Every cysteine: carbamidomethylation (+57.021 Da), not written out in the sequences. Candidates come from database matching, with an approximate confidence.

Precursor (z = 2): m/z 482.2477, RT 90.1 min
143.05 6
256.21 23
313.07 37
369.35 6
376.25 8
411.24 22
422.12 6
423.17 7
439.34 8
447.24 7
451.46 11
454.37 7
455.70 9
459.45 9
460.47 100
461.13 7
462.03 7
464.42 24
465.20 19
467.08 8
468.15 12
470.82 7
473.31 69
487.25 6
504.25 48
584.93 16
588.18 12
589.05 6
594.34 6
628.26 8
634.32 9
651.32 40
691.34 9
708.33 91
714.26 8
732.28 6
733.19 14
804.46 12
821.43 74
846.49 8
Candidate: (+43.01)-VIGFGADNK (very likely)
Theoretical neutral mass: 962.4821 Da | Precursor error: -1.3 ppm
Ions assigned:
| m/z | ion |
|---|---|
| 143.05 | b_1 |
| 256.21 | b_2 |
| 313.07 | b_3 |
| 376.25 | y_3 |
| 411.24 | y_8 2+ |
| 447.24 | y_4 |
| 460.47 | b_4 |
| 473.31 | precursor-H2O 2+ |
| 487.25 | y_5-NH3 |
| 504.25 | y_5 |
| 588.18 | b_6 |
| 589.05 | b_6 iso1 |
| 634.32 | y_6-NH3 |
| 651.32 | y_6 |
| 691.34 | y_7-NH3 |
| 708.33 | y_7 |
| 804.46 | y_8-NH3 |
| 821.43 | y_8 |

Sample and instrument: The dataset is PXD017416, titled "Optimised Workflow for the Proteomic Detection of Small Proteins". Organism(s): Bacillus subtilis subsp. subtilis str. 168. The sample: strain: 168 trp+; material: cells; extract: Lys-C digest; method: LTQ Orbitrap Elite, CID. Fragment ions were generated by CID. The fragment scans are low resolution (about ±0.5 m/z).